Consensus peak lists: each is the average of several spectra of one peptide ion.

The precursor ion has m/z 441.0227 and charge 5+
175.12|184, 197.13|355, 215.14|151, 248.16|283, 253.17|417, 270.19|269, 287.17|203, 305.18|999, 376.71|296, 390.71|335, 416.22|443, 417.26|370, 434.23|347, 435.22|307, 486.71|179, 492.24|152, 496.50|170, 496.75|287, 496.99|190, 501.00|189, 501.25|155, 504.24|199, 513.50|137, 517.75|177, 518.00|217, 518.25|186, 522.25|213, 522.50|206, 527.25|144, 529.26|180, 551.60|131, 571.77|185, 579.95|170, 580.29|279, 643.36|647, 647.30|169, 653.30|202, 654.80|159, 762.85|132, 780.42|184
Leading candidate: IRFPEHCGIGIKPCSEEGTK
Confidence: 0.90
Competing matches: none close
Elemental formula: C95H153N27O29S2 | Intensity explained: 44% | Bonds covered: 7 of 19
Fragment assignments:
175.12|184 = n/a, 197.13|355 = n/a, 215.14|151 = n/a, 248.16|283 = y2, 253.17|417 = b2-NH3, 270.19|269 = b2, 287.17|203 = y3-H2O, 305.18|999 = y3, 376.71|296 = n/a, 390.71|335 = b6^2, 416.22|443 = y4-H2O, 417.26|370 = b3, 434.23|347 = y4, 435.22|307 = n/a, 486.71|179 = n/a, 492.24|152 = n/a, 496.50|170 = n/a, 496.75|287 = n/a, 496.99|190 = n/a, 501.00|189 = n/a, 501.25|155 = n/a, 504.24|199 = n/a, 513.50|137 = n/a, 517.75|177 = n/a, 518.00|217 = n/a, 518.25|186 = n/a, 522.25|213 = n/a, 522.50|206 = n/a, 527.25|144 = n/a, 529.26|180 = n/a, 551.60|131 = n/a, 571.77|185 = n/a, 579.95|170 = n/a, 580.29|279 = n/a, 643.36|647 = b5, 647.30|169 = n/a, 653.30|202 = n/a, 654.80|159 = n/a, 762.85|132 = n/a, 780.42|184 = b6

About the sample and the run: Sample source (organism): Escherichia coli. How were the ions fragmented? By HCD.